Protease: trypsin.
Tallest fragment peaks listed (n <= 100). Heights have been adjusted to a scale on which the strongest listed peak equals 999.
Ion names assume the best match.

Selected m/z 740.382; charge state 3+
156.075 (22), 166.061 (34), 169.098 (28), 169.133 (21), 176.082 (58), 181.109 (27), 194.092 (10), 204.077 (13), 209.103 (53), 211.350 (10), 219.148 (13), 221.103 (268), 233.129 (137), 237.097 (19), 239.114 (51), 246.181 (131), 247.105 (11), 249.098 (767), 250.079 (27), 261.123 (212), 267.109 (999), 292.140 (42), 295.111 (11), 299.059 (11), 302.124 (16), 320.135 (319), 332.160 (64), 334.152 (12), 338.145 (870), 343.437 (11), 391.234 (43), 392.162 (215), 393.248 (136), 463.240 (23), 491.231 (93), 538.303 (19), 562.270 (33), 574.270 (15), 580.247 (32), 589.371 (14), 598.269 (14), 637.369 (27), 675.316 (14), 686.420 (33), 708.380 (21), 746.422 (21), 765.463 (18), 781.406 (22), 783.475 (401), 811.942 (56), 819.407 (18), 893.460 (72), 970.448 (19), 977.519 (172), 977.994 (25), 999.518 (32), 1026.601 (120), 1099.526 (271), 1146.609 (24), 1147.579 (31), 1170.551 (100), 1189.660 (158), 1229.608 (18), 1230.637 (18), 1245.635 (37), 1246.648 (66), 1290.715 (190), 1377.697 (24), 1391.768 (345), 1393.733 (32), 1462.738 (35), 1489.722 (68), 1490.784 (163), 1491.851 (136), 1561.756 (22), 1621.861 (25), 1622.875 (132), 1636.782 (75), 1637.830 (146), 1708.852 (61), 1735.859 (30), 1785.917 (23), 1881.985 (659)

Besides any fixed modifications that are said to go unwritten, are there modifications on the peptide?
No, nothing to report.

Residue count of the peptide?
19 residues in total.

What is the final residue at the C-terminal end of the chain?
Lysine [K].

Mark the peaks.
internal-AP = 169.098, internal-HA-CO = 181.109, internal-HA = 209.103, internal-PY-CO = 233.129, a2 = 239.114, y2 = 246.181, b2-H2O = 249.098, internal-PY = 261.123, b2 = 267.109, internal-YM = 295.111, b3-H2O = 320.135, internal-APY = 332.160, b3 = 338.145, internal-PPPV = 391.234, internal-PYM = 392.162, y3 = 393.248, internal-PYMV = 491.231, internal-PPPVF = 538.303, b5-H2O = 580.247, y5 = 589.371, b5 = 598.269, internal-PPPVFV = 637.369, y6 = 686.420, y7 = 783.475, y9 = 1026.601, y10 = 1189.660, y11 = 1290.715, y12 = 1391.768, y14 = 1621.861, y16 = 1881.985

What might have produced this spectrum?
EHAPYMVTTYSRPPPVFVK
Est. probability: 0.99